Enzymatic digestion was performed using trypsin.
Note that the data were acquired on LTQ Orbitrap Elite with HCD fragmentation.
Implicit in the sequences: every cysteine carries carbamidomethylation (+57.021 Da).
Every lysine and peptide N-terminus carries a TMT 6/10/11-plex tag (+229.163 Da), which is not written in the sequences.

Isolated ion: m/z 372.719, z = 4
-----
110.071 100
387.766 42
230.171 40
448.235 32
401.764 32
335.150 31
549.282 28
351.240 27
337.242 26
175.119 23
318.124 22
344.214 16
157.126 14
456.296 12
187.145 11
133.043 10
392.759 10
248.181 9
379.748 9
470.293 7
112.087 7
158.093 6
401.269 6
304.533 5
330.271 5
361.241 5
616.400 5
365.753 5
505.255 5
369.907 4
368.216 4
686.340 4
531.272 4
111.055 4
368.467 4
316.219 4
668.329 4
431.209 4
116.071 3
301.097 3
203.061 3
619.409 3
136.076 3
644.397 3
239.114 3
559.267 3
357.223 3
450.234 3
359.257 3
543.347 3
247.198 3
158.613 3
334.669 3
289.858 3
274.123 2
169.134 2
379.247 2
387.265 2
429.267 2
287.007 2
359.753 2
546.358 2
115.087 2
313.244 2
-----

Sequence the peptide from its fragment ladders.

The precursor appears at m/z 372.719 with charge 4+; its neutral mass is 1486.847 Da.

y series read C-terminus first; origin at water plus a proton (19.018):
y1 175.119: +156.101 = R
y2 335.150: +160.031 = C(+57.02)
y3 448.235: +113.085 = L/I
y4 549.282: +101.047 = T
y5 686.340: +137.058 = H
Gap from the last y ion to MH+: 801.51 = residues not identified by this step

So far the sequence reads [gap 801.51]HTLCR, with masses in place of the unread parts. Mass does not tell L from I, so L stands for either.

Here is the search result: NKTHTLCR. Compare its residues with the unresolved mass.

[TMT6plex]-NK[TMT6plex]T accounts for the 801.51 gap (calc. 801.511).
The whole peptide comes to 1486.844 Da, against 1486.847 measured.

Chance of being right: 99%
Peaks accounted for: 175.12 = y1; 335.15 = y2; 448.24 = y3; 549.28 = y4; 686.34 = y5; 344.21 = b1; 351.24 = b2++; 401.76 = b3++; 470.29 = b4++; 158.09 = y1-NH3; 318.12 = y2-NH3; 431.21 = y3-NH3; 531.27 = y4-H2O; 668.33 = y5-H2O; 334.67 = y5-H2O++; 392.76 = b3-H2O++; 316.22 = a1; 368.22 = prec-H2O++++; 239.11 = TH internal; 274.12 = LC internal; 110.07 = imm. H; 112.09 = imm. R-NH3; 133.04 = imm. C(cam); 230.17 = cleaved tag; 368.47 = prec-H2O++++ isotope